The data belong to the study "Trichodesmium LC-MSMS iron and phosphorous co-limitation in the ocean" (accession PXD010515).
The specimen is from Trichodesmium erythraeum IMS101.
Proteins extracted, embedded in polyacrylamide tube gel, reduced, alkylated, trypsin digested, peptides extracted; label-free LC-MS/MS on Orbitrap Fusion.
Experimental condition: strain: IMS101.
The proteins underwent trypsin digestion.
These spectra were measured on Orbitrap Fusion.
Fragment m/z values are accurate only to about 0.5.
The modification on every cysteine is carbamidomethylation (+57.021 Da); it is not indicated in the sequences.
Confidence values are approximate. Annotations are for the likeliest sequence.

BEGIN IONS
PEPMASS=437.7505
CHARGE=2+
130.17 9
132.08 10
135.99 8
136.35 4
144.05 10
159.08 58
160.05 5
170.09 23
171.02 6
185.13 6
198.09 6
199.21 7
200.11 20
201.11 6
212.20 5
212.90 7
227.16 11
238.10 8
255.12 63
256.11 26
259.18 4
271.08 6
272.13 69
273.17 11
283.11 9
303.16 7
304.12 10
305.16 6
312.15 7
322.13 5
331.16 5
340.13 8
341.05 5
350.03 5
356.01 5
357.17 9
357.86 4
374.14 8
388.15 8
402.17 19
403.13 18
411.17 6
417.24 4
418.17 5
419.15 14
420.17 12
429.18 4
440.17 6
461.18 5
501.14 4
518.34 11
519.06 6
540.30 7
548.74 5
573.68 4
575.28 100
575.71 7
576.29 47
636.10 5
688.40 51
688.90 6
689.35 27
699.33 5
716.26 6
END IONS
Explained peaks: 255.12 is y2-17; 272.13 is y2 or a2; 283.11 is b2-17; 357.17 is b3; 402.17 is y3-17; 419.15 is y3; 518.34 is y4; 575.28 is y5; 688.40 is y6
Best match: WLGVFPR (0.99)
Formula: C44H63N11O8
Calculated mass: 873.4861 Da
Matched intensity: 39%
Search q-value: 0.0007
Species: Trichodesmium erythraeum
Observed mass: 873.486 Da
Order not shown by the fragments: F5-R7